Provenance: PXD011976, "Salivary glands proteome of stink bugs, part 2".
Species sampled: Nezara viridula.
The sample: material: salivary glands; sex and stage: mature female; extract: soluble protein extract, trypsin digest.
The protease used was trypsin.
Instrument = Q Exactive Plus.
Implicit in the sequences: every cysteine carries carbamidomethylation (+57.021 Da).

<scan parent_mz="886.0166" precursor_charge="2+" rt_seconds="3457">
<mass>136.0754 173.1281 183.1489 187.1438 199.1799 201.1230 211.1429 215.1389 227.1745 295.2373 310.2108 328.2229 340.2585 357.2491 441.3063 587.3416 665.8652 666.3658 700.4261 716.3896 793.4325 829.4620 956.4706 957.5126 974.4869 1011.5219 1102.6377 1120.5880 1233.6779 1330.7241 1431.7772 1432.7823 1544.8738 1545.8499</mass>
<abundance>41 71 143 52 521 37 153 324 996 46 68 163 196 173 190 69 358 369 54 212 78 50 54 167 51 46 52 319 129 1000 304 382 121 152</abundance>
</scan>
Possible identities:
- LLITPLYQELTEPLK 99%
Modifications: none | Error: +0.4 ppm | Intensity explained: 92% | Cleavages seen: 10 of 14 | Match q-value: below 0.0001 | Protein's organism: Nezara viridula | Neutral mass: 1770.019 Da
Matched peaks: 1330.72 y11 | 227.17 b2 | 199.18 a2 | 1432.78 y12 isotope | 666.37 y11^2 isotope | 665.87 y11^2 | 215.14 internal-IT | 1120.59 y9 | 1431.78 y12 | 716.39 y12^2 | 340.26 b3 | 441.31 b4 | 357.25 y3 | 957.51 y8 | 328.22 internal-LIT | 211.14 internal-PL | 183.15 internal-PL-CO | 1233.68 y10 | 1544.87 y13 | 587.34 y5 | 310.21 internal-LIT-H2O | 700.43 y6 | 187.14 internal-IT-CO | 829.46 y7 | 136.08 imm(Y)